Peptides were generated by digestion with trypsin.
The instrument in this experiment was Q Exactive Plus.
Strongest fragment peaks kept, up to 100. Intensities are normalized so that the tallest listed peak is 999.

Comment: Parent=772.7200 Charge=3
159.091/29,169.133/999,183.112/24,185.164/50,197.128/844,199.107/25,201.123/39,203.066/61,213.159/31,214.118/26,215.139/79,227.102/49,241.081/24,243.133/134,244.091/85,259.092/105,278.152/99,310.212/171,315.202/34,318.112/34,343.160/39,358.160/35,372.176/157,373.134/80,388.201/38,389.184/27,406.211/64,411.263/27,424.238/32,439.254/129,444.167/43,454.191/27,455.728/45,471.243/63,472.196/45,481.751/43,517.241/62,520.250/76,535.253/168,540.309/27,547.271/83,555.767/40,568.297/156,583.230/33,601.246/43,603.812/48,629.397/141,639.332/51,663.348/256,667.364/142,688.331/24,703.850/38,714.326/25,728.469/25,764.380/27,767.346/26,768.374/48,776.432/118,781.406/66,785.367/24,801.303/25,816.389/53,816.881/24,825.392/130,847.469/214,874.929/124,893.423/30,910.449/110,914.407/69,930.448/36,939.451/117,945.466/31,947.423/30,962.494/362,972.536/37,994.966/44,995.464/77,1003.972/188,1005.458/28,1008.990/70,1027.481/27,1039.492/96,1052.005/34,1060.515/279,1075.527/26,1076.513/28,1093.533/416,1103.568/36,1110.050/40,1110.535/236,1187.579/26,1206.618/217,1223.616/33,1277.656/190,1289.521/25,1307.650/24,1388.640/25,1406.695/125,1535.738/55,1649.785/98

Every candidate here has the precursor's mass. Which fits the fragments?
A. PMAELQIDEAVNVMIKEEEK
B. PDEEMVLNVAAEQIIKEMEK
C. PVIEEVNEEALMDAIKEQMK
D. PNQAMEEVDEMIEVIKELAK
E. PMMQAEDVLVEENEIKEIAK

Choose C, PVIEEVNEEALMDAIKEQMK.

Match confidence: 99%
Fragment annotation: [(169.133, "a2"), (185.164, "int. VI-CO"), (197.128, "b2"), (213.159, "int. VI"), (214.118, "int. VN"), (215.139, "int. IE-CO"), (241.081, "int. EE-H2O"), (243.133, "int. IE"), (244.091, "int. NE"), (259.092, "int. EE"), (278.152, "y2"), (310.212, "b3"), (318.112, "int. MDA"), (343.160, "int. EVN"), (358.160, "int. EEV"), (372.176, "int. IEE"), (373.134, "int. NEE"), (388.201, "y3-H2O"), (389.184, "y3-NH3"), (406.211, "y3"), (424.238, "y7++"), (439.254, "b4"), (471.243, "int. VIEE"), (481.751, "y8++"), (517.241, "y4-H2O"), (535.253, "y4"), (547.271, "y9++"), (568.297, "b5"), (603.812, "y10++"), (639.332, "y11++"), (663.348, "y5"), (667.364, "b6"), (703.850, "y12++"), (764.380, "b7-NH3"), (768.374, "y13++"), (776.432, "y6"), (781.406, "b7"), (816.389, "y14-H2O++"), (816.881, "y14-NH3++"), (825.392, "y14++"), (847.469, "y7"), (874.929, "y15++"), (893.423, "b8-NH3"), (910.449, "b8"), (930.448, "y16-H2O++"), (939.451, "y16++"), (945.466, "y8-NH3"), (962.494, "y8"), (994.966, "y17-H2O++"), (995.464, "y17-NH3++"), (1003.972, "y17++"), (1039.492, "b9"), (1052.005, "y18-NH3++"), (1060.515, "y18++"), (1075.527, "y9-H2O"), (1076.513, "y9-NH3"), (1093.533, "y9"), (1110.050, "y19++"), (1110.535, "b10"), (1206.618, "y10"), (1223.616, "b11"), (1277.656, "y11"), (1406.695, "y12"), (1535.738, "y13"), (1649.785, "y14")]